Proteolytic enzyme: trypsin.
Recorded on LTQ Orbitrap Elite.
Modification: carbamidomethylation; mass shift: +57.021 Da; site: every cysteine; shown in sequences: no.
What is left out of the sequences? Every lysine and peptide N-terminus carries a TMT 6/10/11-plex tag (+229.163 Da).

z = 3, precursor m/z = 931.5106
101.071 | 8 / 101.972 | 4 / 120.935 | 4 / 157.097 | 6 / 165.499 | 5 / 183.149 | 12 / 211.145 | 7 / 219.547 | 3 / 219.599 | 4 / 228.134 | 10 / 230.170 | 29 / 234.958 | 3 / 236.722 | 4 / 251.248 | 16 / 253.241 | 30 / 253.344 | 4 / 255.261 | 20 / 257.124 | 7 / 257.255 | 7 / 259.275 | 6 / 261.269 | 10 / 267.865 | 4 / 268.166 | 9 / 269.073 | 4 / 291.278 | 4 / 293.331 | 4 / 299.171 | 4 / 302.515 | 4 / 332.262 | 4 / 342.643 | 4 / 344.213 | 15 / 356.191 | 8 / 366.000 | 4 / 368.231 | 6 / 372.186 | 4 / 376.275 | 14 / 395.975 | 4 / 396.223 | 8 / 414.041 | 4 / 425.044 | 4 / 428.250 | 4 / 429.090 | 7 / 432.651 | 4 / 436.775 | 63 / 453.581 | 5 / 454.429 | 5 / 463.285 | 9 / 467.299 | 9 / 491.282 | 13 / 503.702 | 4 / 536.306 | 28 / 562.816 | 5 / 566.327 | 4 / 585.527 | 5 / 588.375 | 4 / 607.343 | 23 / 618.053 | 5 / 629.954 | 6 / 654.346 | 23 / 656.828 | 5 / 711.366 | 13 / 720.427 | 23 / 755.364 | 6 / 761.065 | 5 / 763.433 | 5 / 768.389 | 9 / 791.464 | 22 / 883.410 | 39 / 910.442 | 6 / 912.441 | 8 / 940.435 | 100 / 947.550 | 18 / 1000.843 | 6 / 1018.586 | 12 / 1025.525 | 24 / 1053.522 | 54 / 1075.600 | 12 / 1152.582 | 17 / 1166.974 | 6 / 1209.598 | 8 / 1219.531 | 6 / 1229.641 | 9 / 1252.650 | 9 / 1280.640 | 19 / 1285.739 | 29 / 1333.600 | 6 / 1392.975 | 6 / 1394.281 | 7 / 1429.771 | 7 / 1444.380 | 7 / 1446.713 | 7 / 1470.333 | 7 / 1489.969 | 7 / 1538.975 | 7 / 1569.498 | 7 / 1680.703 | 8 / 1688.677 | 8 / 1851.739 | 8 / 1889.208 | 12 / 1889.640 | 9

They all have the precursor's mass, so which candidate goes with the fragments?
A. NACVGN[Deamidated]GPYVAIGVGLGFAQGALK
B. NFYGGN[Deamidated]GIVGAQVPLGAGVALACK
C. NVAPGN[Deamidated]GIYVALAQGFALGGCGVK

It is B, NFYGGN[Deamidated]GIVGAQVPLGAGVALACK.

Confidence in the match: near certain
Peak identities:
376.275,y1 +K
536.306,y2 +C
607.343,y3 +A
720.427,y4 +L
791.464,y5 +A
947.550,y7 +GV
1018.586,y8 +A
1075.600,y9 +G
1285.739,y11 +PL
344.213,b1 +N
491.282,b2 +F
654.346,b3 +Y
711.366,b4 +G
768.389,b5 +G
883.410,b6 +N[Deamidated]
940.435,b7 +G
1053.522,b8 +I
1152.582,b9 +V
1209.598,b10 +G
1280.640,b11 +A
463.285,a2
912.441,a7
1025.525,a8
1252.650,a11
157.097,int. VG
183.149,int. PL-CO
211.145,int. PL
228.134,int. QV
257.124,int. GAQ
268.166,int. PLG
299.171,int. AQV
356.191,int. VGAQ
396.223,int. AQVP
101.071,imm. Q
230.170,whole tag